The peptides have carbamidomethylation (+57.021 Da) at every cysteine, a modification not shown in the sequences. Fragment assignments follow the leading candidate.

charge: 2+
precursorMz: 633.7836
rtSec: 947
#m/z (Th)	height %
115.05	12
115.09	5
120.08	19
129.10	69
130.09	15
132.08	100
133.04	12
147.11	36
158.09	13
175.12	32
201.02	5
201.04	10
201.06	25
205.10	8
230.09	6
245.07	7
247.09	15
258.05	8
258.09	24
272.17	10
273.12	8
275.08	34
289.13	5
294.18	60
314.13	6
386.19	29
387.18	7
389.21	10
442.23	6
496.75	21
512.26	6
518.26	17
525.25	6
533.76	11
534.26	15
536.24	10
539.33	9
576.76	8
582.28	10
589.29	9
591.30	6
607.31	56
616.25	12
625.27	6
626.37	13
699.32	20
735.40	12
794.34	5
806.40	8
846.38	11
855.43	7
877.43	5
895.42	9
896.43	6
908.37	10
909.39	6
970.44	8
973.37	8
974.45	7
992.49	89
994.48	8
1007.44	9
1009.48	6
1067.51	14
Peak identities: F immonium at 120.08, y1-H2O at 129.10, y1-NH3 at 130.09, C(cam) immonium at 133.04, y1 at 147.11, a2 at 247.09, b2-NH3 at 258.05, b2 at 275.08, y2 at 294.18, int(PTD) at 314.13, int(PCK) at 386.19, int(KPTD) at 442.23, y8++ at 496.75, y5-H2O at 589.29, y5 at 607.31, p-NH3++ at 625.27, int(PCKPTD) at 699.32, y6 at 735.40, y7-H2O at 877.43, y8 at 992.49
ID: NCPCKPTDFK
Confidence in the match: very strong
Monoisotopic mass: 1265.5533 Da
Error: -0.5 ppm
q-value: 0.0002

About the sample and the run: The sample derives from Tenebrio molitor. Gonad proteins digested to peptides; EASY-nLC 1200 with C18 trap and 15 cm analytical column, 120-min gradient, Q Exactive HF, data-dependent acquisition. Conditions of this sample: material: ovary; time: 1 days post-eclosion. The protease used was trypsin. Acquired on Q Exactive HF with HCD.